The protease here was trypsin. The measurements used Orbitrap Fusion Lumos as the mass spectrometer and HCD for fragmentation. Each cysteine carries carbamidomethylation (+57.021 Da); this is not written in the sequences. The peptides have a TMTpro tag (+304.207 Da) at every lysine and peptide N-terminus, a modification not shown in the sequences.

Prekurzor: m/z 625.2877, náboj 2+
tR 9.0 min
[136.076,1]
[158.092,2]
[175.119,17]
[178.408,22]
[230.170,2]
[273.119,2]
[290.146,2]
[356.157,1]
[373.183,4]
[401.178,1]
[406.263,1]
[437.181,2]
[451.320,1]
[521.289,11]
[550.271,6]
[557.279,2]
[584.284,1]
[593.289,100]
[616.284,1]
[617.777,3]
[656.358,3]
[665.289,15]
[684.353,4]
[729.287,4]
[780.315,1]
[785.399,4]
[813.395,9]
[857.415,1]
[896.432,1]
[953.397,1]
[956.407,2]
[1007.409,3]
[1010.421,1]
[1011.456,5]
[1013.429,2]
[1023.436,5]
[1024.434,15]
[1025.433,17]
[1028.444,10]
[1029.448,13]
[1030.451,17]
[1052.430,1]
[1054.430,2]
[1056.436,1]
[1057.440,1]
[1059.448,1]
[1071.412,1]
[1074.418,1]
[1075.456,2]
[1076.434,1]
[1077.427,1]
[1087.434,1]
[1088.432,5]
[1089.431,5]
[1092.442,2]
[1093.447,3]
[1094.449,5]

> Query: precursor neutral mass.
Taking the proton mass 1.00728 off the m/z and then multiplying by 2 gives 1248.561 Da.

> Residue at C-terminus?
It is arginine (R).

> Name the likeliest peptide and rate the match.
TDYEM[Oxidation]DR
Posterior probability: 0.99

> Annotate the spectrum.
136.076 = Y immonium | 158.092 = y1-NH3 | 175.119 = y1 | 273.119 = y2-NH3 | 290.146 = y2 | 373.183 = y3-CH4SO | 406.263 = b1 | 437.181 = y3 | 521.289 = b2 | 593.289 = p-CH4SO²⁺ | 616.284 = p-H2O²⁺ | 656.358 = a3 | 665.289 = y5-CH4SO | 684.353 = b3 | 729.287 = y5 | 780.315 = y6-CH4SO | 785.399 = a4 | 813.395 = b4 | 896.432 = b5-CH4SO | 1011.456 = b6-CH4SO | 1057.440 = b6-H2O | 1075.456 = b6

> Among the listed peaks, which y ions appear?
y1, y2, y3 and y5.

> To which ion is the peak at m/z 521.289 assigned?
m/z 521.289: b2, the first 2 residues (TD), charge 1+.

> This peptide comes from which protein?
Iron-sulfur cluster co-chaperone protein HscB (HSCB, Q8IWL3), residues 153 to 159.